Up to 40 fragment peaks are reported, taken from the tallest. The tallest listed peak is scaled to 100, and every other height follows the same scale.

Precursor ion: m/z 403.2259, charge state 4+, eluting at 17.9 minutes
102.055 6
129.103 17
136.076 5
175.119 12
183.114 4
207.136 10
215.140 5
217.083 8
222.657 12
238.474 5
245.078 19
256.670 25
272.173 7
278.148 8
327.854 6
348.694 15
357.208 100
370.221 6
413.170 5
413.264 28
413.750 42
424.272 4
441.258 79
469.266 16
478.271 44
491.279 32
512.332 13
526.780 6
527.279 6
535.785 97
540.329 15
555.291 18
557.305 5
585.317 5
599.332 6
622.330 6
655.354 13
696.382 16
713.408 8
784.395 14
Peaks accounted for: 102.055 = imm(E); 175.119 = y1; 217.083 = internal-DE-CO; 222.657 = y3++; 238.474 = y6+++; 245.078 = internal-DE; 348.694 = y6-NH3++; 357.208 = y6++; 370.221 = b4; 413.264 = a5; 413.750 = y7++; 441.258 = b5; 469.266 = y8-H2O++; 478.271 = y8++; 512.332 = a6; 526.780 = y9-H2O++; 527.279 = y9-H2O++ isotope; 535.785 = y9++; 540.329 = b6; 585.317 = y10++; 599.332 = y5-NH3; 655.354 = b7; 696.382 = y6-NH3; 713.408 = y6; 784.395 = b8
Candidate: GRVGAVDELPGDRLR
Est. probability: 99%
Precursor mass error: +3.0 ppm; Intensity explained: 79%; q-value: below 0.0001; Order taken from the database: G1-G4, P10-D12, R13-L14

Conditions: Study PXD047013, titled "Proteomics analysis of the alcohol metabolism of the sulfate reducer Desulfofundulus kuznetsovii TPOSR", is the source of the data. Sample from Desulfofundulus sp. TPOSR. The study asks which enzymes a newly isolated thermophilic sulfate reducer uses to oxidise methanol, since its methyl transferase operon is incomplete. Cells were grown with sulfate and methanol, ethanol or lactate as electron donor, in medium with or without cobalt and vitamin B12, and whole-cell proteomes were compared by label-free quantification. Recorded for this sample: strain: TPOSR (DSM 110707); genome: GCF_011393055.1; material: cells; treatment: lactate (20 mM) as electron donor; time: mid-exponential phase. The proteins had been digested by trypsin. Acquisition: HCD on Orbitrap Exploris 480.